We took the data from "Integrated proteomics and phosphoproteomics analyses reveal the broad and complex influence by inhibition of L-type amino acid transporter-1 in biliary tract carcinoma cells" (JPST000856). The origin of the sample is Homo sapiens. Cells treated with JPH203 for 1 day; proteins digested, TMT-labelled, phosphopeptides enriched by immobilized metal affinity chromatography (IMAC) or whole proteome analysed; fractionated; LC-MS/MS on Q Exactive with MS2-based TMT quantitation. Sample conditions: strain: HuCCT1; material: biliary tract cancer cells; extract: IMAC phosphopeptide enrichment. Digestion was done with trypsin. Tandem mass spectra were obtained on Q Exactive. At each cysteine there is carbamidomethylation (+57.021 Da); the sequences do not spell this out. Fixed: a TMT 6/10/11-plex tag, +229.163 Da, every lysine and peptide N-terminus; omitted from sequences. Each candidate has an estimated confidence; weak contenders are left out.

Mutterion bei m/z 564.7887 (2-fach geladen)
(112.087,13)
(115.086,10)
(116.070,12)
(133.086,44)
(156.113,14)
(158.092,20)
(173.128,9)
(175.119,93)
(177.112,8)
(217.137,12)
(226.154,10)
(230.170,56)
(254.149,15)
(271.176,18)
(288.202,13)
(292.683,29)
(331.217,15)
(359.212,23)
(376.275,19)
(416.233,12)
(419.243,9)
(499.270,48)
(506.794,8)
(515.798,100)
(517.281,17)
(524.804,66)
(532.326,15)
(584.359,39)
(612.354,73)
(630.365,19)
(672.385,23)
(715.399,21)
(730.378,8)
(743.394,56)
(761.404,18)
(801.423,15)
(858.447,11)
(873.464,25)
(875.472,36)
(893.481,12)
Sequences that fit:
#1 EGT(+79.97)LMIR: 99%
Elemental formula: C42[13C]4H83N11[15N]O16PS; Precursor error: +1.4 ppm; Bonds covered: 6 of 6; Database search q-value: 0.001; Protein match: TRAF2 and NCK-interacting protein kinase (TNIK, Q9UKE5); Protein positions: 900-906
Fragment ions:
112.087,imm. R-NH3
158.092,y1-NH3
175.119,y1
230.170,tag ion
271.176,y2-NH3
288.202,y2
331.217,a1
359.212,b1
416.233,b2
419.243,y3
499.270,b3-H3PO4
515.798,parent-H3PO4++
532.326,y4
612.354,b4-H3PO4
672.385,y6-H3PO4
743.394,b5-H3PO4